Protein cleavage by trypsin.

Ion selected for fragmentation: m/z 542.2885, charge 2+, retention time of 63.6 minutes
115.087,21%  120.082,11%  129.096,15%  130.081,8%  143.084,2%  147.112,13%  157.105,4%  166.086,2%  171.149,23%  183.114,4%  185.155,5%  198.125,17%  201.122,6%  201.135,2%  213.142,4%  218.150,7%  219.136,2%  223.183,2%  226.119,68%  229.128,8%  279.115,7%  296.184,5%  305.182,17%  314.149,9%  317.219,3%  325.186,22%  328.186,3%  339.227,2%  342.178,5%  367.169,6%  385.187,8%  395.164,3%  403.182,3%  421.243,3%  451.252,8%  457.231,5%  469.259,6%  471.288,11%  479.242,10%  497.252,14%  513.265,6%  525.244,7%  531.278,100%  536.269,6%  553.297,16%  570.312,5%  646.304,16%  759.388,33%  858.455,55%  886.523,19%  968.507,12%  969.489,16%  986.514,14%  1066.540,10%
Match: PQVLDPESAK
P(correct): 0.99
Mods: none | Molecular formula: C47H78N12O17 | Intensity explained: 62% | Cleavages seen: 8 of 9 | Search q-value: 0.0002 | Precursor neutral mass: 1082.562 Da | Cleavage: one end was not made by the enzyme | Order not fixed by the main ion series: P6-E7
Annotation: 147.112 is y1+ | 218.150 is y2+ | 305.182 is y3+ | 531.278 is y5+ | 646.304 is y6+ | 759.388 is y7+ | 858.455 is y8+ | 986.514 is y9+ | 226.119 is b2+ | 325.186 is b3+ | 553.297 is b5+ | 201.122 is y2-NH3+ | 513.265 is y5-H2O+ | 968.507 is y9-H2O+ | 969.489 is y9-NH3+ | 421.243 is b4-NH3+ | 536.269 is b5-NH3+ | 198.125 is a2+ | 328.186 is internal VLD